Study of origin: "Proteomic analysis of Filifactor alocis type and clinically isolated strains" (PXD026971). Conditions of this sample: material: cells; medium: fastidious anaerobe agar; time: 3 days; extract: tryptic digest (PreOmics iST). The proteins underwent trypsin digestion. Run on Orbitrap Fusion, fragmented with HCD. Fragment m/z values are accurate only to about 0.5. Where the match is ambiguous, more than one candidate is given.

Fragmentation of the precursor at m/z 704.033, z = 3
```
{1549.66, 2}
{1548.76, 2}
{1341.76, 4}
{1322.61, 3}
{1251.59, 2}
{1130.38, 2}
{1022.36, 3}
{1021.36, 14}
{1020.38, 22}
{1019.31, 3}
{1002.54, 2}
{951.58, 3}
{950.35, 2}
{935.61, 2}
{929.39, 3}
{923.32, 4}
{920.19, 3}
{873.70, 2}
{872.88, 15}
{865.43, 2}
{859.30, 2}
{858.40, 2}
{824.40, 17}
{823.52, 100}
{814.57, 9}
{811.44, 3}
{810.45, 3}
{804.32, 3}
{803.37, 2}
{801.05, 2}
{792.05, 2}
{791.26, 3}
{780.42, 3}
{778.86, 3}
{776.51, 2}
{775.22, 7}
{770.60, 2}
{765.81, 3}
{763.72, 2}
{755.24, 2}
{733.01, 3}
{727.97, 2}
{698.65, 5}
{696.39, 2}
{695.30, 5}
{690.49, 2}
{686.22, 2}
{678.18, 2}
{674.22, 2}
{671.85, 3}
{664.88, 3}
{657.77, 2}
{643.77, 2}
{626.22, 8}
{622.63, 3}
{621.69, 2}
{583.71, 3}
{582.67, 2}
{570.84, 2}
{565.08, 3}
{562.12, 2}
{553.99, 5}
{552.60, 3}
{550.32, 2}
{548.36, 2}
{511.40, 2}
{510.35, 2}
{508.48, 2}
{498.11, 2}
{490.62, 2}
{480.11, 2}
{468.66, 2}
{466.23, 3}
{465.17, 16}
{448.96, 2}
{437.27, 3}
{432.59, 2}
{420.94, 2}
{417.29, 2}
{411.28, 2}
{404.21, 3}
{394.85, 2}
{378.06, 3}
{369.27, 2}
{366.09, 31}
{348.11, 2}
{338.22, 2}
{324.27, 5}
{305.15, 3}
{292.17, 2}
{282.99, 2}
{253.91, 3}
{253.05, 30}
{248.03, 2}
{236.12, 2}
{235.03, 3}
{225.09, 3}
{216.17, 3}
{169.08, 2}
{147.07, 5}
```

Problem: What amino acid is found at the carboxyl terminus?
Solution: K, lysine.

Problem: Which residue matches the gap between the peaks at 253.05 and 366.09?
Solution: Observed difference: 113.04. Matching residue: leucine or isoleucine (L/I). Residue mass: 113.08.

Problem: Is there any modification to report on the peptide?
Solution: None to report.

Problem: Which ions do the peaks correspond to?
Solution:
147.07	y1
305.15	y3
404.21	y4
695.30	y6
810.45	y7
1020.38	y9
1322.61	y12
1548.76	y14
823.52	y15^2
872.88	y16^2
929.39	y17^2
253.05	b2
366.09	b3
465.17	b4
814.57	y15-H2O^2
235.03	b2-H2O
225.09	a2
466.23	b4 M+1
696.39	y6 M+1
1021.36	y9 M+1
1549.66	y14 M+1

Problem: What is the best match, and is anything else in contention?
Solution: {"DHIVPPESSKPLDQYVGTK": "confident, 99%"}

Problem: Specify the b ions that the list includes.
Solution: b2, b3 and b4.

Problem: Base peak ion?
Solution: For m/z 823.52, the assignment is y15^2: the last 15 residues (PPESSKPLDQYVGTK), charge 2+.

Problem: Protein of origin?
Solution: Poly(3-hydroxyalkanoate) polymerase subunit PhaC (phaC, D6GU11), residues 299 to 317.